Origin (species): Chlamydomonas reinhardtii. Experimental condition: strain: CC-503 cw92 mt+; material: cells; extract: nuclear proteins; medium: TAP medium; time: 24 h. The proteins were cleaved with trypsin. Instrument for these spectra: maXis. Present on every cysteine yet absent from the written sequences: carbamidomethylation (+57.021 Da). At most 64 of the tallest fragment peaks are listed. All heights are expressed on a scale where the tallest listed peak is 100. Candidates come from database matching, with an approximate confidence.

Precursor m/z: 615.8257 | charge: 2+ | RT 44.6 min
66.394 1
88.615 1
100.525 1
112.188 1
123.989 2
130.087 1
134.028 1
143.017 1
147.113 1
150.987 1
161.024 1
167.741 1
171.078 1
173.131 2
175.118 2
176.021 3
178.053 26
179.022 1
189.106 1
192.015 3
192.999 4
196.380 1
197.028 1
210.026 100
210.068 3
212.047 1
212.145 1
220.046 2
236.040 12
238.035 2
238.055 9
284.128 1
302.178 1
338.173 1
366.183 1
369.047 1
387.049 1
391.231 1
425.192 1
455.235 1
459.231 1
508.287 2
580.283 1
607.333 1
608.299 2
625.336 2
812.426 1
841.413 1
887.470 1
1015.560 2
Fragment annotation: 147.11 = y1 +K, 391.23 = y3 +LM, 1015.56 = y8, 508.29 = y8^2, 130.09 = y1-NH3, 580.28 = b5-H2O
Best hit: NTPERLELMK (confidence 0.90)
Mods: none
Theoretical neutral mass: 1229.6438 Da
Precursor error: -5.7 ppm
Share of listed intensity explained: 4%
Bonds covered: 3 of 9
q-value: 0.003